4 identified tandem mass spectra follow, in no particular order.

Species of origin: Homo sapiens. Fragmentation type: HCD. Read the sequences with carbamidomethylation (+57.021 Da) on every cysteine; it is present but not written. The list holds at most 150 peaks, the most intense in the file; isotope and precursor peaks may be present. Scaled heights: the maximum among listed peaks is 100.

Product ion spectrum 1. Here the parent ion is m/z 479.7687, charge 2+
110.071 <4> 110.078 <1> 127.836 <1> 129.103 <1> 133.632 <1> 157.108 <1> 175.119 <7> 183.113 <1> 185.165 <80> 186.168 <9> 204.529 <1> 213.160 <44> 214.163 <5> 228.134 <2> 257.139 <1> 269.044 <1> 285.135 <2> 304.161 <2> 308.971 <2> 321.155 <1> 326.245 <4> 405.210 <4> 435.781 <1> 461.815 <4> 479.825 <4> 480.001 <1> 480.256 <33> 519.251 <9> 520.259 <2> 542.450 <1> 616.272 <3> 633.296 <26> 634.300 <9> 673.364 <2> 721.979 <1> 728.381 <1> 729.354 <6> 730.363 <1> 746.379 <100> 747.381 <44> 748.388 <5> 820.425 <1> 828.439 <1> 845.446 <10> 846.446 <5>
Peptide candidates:
* IVLNNTER 99%
Ion assignments:
ion	m/z
y1 +R	175.12
y2 +E	304.16
y3 +T	405.21
y4 +N	519.25
y5 +N	633.30
y6 +L	746.38
y7 +V	845.45
b2 +IV	213.16
b3 +L	326.25
y1-H2O	157.11
y5-NH3	616.27
y6-NH3	729.35
a2	185.17
internal LN	228.13
a2 13C	186.17
b2 13C	214.16
y4 13C	520.26
y5 13C	634.30
y6-NH3 13C	730.36
y6 13C	747.38
y6 13C2	748.39
y7 13C	846.45

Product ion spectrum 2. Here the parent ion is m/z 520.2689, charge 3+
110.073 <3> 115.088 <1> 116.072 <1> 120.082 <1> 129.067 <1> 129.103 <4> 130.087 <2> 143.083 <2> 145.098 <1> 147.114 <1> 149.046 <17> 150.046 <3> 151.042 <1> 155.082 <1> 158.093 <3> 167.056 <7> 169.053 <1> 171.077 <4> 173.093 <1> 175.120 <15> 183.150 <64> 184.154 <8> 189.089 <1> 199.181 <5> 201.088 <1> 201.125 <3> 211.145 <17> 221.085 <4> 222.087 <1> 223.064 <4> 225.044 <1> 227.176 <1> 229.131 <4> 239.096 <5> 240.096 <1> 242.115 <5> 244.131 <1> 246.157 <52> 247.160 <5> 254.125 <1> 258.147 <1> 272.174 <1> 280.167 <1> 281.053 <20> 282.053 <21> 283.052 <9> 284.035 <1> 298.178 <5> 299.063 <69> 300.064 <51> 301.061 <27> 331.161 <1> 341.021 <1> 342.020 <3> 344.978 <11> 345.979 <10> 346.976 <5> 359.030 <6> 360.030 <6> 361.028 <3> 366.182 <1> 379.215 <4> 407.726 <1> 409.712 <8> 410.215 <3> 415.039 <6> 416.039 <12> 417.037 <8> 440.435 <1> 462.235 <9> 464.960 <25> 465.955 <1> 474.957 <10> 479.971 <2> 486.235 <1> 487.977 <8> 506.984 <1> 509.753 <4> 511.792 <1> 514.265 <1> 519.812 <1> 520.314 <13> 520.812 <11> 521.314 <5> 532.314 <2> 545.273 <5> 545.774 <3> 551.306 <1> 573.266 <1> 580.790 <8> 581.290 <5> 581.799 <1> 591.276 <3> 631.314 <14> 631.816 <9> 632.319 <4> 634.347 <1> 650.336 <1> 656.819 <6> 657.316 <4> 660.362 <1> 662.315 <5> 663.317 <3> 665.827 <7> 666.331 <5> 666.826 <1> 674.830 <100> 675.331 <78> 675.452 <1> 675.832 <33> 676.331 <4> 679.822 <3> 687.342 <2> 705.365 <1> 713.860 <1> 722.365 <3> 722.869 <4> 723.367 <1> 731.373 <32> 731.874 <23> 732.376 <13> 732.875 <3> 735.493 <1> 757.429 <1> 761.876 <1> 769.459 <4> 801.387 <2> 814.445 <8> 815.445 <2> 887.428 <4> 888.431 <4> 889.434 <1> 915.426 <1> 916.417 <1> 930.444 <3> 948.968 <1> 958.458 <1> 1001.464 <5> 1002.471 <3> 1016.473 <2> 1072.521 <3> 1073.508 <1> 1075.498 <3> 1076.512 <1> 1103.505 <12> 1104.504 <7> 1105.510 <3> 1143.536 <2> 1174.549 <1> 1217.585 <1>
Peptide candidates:
* PLSTAAAERMN(deam)LVGQ 85%
* PLSTAAAERMNLVGQ(deam) 10%
Too few site-determining ions to place the modification firmly.
Ion assignments (top candidate):
ion	m/z
y6	662.32
y7^2 +R	409.71
y9^2 +AE	509.75
y10^2 +A	545.27
y11^2 +A	580.79
y12^2 +T	631.31
y13^2 +S	674.83
y14^2 +L	731.37
b2 +PL	211.15
b3 +S	298.18
b11	1143.54
y1-H2O	129.07
y7-NH3	801.39
y8-NH3	930.44
y9-NH3	1001.46
y10-NH3	1072.52
y13-H2O^2	665.83
y14-H2O^2	722.37
y14-NH3^2	722.87
b3-H2O	280.17
a2	183.15
prec-H2O^3	514.27
internal TAA	244.13
internal STAA	331.16
a2 13C	184.15
y7^2 13C	410.22
y10^2 13C	545.77
y11^2 13C	581.29
y12^2 13C	631.82
y12^2 13C2	632.32
y6 13C	663.32
y13-H2O^2 13C	666.33
y13^2 13C	675.33
y13^2 13C2	675.83
y13^2 13C3	676.33
y14-NH3^2 13C	723.37
y14^2 13C	731.87
y14^2 13C2	732.38
y14^2 13C3	732.88
y9-NH3 13C	1002.47

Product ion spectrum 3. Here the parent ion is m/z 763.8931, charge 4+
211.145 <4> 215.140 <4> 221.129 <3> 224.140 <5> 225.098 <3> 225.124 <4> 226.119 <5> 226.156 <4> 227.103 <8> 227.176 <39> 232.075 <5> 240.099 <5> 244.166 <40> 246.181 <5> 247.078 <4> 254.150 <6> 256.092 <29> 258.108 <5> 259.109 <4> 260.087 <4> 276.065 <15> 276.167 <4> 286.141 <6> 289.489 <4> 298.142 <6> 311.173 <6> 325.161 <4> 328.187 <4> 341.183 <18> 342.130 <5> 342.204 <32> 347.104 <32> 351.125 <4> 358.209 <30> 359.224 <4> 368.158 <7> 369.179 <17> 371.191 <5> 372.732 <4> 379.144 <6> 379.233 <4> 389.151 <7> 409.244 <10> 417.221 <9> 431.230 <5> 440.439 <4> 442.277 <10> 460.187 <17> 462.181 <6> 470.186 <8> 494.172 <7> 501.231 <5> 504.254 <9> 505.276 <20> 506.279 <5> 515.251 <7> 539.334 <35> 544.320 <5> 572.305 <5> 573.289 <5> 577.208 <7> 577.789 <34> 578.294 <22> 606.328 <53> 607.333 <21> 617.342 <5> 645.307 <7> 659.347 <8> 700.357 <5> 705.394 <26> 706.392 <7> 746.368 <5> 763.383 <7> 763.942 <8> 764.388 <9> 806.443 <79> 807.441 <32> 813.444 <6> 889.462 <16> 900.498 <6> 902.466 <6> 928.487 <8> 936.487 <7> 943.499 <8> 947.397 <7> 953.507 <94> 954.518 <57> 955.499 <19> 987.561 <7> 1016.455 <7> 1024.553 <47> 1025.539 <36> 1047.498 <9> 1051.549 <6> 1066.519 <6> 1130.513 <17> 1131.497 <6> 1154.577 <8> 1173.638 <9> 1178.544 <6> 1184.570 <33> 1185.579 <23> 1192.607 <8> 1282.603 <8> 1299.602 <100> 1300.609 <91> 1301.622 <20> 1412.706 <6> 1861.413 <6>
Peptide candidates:
* (ac)-ICKIDFGTHISGRIIDCAFTVTFNPK 90%
Ion assignments:
ion	m/z
y2 +PK	244.17
y3 +N	358.21
y4 +F	505.28
y5 +T	606.33
y6 +V	705.39
y7 +T	806.44
y8 +F	953.51
y9 +A	1024.55
y10 +C	1184.57
y11 +D	1299.60
y12 +I	1412.71
y2-H2O	226.16
y3-NH3	341.18
y8-NH3	936.49
y9-NH3^2	504.25
y11-NH3	1282.60
internal II	227.18
internal CA	232.08
internal DC	276.07
internal IID	342.20
internal DCA	347.10
internal CAF	379.14
internal IDC	389.15
internal IDCA	460.19
internal DCAF	494.17
y4 13C	506.28
y5 13C	607.33
y6 13C	706.39
y7 13C	807.44
y8 13C	954.52
y10 13C	1185.58
y11 13C	1300.61
y11 13C2	1301.62

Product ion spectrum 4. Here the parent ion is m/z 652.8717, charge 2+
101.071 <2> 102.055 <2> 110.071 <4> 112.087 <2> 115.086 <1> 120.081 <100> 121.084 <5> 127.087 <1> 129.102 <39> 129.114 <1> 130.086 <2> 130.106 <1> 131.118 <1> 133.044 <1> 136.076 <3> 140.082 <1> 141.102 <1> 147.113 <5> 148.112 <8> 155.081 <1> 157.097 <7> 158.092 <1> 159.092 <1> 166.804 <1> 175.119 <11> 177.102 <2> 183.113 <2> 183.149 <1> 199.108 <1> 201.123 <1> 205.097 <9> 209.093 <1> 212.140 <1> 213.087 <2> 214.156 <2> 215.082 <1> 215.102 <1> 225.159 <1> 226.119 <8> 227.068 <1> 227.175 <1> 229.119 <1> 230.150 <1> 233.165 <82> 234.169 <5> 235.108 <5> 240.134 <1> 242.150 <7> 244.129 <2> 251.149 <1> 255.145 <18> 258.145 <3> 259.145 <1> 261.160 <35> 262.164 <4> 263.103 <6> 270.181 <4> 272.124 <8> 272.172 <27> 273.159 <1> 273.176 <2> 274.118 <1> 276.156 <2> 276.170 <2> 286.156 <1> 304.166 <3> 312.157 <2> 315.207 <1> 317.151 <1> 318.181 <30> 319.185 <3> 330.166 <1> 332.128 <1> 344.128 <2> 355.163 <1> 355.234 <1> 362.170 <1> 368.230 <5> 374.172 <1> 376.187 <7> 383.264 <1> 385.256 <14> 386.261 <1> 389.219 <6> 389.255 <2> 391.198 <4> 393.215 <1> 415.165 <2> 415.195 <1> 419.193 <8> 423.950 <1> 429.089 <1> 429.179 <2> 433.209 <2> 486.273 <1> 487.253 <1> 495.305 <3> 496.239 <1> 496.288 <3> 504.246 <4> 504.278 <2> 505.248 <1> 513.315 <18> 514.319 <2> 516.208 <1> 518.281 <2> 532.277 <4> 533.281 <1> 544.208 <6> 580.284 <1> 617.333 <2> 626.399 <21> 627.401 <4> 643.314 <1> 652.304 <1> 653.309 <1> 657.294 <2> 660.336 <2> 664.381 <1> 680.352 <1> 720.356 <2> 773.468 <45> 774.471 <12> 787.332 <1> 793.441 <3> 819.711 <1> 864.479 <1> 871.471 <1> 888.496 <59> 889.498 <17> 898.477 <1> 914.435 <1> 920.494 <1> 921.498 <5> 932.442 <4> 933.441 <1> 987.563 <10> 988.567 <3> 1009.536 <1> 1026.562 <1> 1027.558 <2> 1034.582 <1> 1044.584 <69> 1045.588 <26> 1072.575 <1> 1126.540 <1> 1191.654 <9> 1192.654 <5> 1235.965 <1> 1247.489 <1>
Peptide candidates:
* LFGVDFLQLPR 99%
Ion assignments:
ion	m/z
y1 +R	175.12
y2 +P	272.17
y3 +L	385.26
y4 +Q	513.32
y5 +L	626.40
y6 +F	773.47
y7 +D	888.50
y8 +V	987.56
y9 +G	1044.58
y10 +F	1191.65
b2 +LF	261.16
b3 +G	318.18
b5 +VD	532.28
b8 +FLQ	920.49
y1-NH3	158.09
y2-NH3	255.15
y3-NH3	368.23
y4-H2O	495.31
y4-NH3	496.29
y7-NH3	871.47
y9-NH3	1027.56
a2	233.17
a5	504.28
internal GV-CO	129.10
internal GV	157.10
internal FG-CO	177.10
internal FG	205.10
internal LQ-CO	214.16
internal VD	215.10
internal DF-CO	235.11
internal LQ	242.15
internal DF	263.10
internal GVD	272.12
internal FGV	304.17
internal LQL	355.23
internal VDF	362.17
internal DFL	376.19
internal FLQ	389.22
internal FGVD	419.19
internal DFLQ	504.25
imm(Q)	101.07
imm(R-NH3)	112.09
imm(F)	120.08
imm(R)	129.11
imm(F) 13C	121.08
internal GV-CO 13C	130.11
a2 13C	234.17
b2 13C	262.16
y2 13C	273.18
b3 13C	319.19
y3 13C	386.26
internal DFLQ 13C	505.25
y4 13C	514.32
b5 13C	533.28
y5 13C	627.40
y6 13C	774.47
y7 13C	889.50
y8 13C	988.57
y9 13C	1045.59
y10 13C	1192.65